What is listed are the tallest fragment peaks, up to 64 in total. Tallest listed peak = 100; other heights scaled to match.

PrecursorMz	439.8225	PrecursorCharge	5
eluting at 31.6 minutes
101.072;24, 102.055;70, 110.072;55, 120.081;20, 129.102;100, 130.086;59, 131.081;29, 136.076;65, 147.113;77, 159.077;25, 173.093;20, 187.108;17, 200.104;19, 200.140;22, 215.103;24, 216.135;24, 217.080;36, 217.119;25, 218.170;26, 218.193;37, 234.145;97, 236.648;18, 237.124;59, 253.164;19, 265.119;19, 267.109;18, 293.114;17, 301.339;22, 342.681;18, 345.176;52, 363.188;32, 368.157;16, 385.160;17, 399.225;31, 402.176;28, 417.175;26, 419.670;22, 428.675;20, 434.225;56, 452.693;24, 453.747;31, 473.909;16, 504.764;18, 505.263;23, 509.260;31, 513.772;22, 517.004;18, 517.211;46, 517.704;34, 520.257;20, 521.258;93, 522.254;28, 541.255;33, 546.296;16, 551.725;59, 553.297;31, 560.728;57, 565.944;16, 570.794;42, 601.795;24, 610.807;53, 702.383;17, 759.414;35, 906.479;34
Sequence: IRETGERPSNEEIM(ox)RFSK
P(correct): 0.90
Mods: oxidation on M14
Molecular formula: C91H151N29O32S
Taxon: Mus musculus
Neutral mass: 2194.076 Da
Order taken from the database: I1-T4, G5-S9, M14-F16
Explained peaks: imm(E) 102.055, imm(F) 120.081, y1-18 129.102, y1-17 130.086, y1 147.113, y2-18 216.135, y2-17 217.119, y2 234.145, b2-17 253.164, y5(2+) 342.681, y6(2+) 399.225, b9-18(2+) 504.764, b9-17(2+) 505.263, b9(2+) 513.772, y14(3+) 565.944, b10(2+) 570.794
Probably mixed in: TYHMYHAESISAESK (4+), giving b2 265.119, y3 363.188, b3 402.176, y4 434.225, y5 521.258

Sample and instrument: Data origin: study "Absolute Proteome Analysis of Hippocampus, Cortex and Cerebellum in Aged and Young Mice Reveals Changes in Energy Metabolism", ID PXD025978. The sample was prepared from Mus musculus. The sample: strain: C57BL/10J; extract: SDS lysate, MED FASP LysC and trypsin digest. Proteins were subjected to digestion with trypsin. The peptide ions were fragmented by HCD; the mass spectrometer was Q Exactive HF.